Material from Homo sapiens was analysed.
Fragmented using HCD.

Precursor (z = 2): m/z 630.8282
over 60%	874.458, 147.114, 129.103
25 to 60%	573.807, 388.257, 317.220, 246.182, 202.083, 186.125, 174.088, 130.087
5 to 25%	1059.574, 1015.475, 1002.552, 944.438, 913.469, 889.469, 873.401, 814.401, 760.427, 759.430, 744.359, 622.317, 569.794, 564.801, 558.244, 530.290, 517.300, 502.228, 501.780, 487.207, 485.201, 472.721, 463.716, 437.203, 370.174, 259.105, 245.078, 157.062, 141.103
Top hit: NSGKDEIEAAVK 99%
Mods: none
Chemical formula: C52H89N15O21
Precursor error: +4.8 ppm
Backbone bonds with an ion: 10 of 11
Protein: 2-aminomuconic semialdehyde dehydrogenase (ALDH8A1, Q9H2A2)
Neutral mass: 1259.642 Da
Assigned peaks: 147.114 y1; 246.182 y2; 317.220 y3; 388.257 y4; 517.300 y5; 759.430 y7; 874.458 y8; 1002.552 y9; 501.780 y9++; 1059.574 y10; 530.290 y10++; 573.807 y11++; 202.083 b2; 259.105 b3; 502.228 b5; 744.359 b7; 873.401 b8; 437.203 b8++; 944.438 b9; 472.721 b9++; 1015.475 b10; 129.103 y1-H2O; 130.087 y1-NH3; 564.801 y11-H2O++; 370.174 b4-NH3; 485.201 b5-NH3; 463.716 b9-H2O++; 174.088 a2; 622.317 precursor-NH3++; 186.125 int GK; 245.078 int DE; 487.207 int DEIE